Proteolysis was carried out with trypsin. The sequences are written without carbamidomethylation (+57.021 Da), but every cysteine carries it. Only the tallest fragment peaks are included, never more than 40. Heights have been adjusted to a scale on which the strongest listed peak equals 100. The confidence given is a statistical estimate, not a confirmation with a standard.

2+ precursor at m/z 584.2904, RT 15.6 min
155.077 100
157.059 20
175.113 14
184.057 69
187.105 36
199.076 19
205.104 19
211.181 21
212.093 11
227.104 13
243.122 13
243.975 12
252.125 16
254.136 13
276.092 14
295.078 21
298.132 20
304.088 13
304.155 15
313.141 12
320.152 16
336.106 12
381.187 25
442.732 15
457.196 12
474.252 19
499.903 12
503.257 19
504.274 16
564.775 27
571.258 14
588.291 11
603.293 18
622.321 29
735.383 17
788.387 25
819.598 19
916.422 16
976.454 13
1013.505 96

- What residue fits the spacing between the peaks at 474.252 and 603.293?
  The gap equals 129.041 and corresponds to glutamate (E), which has a residue mass of 129.043.

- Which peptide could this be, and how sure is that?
  GPPEALEAVER
Match confidence: high, 99%

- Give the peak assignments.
  y1 at 175.113, y2 at 304.155, y4 at 474.252, y5 at 603.293, y8 at 916.422, y9 at 1013.505, b2 at 155.077, b3 at 252.125, PEA internal at 298.132

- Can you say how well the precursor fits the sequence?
  That is an error of -23.0 ppm, since the calculated m/z is 584.3039.

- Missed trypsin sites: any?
  No, none.

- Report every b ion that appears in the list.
  b2 and b3.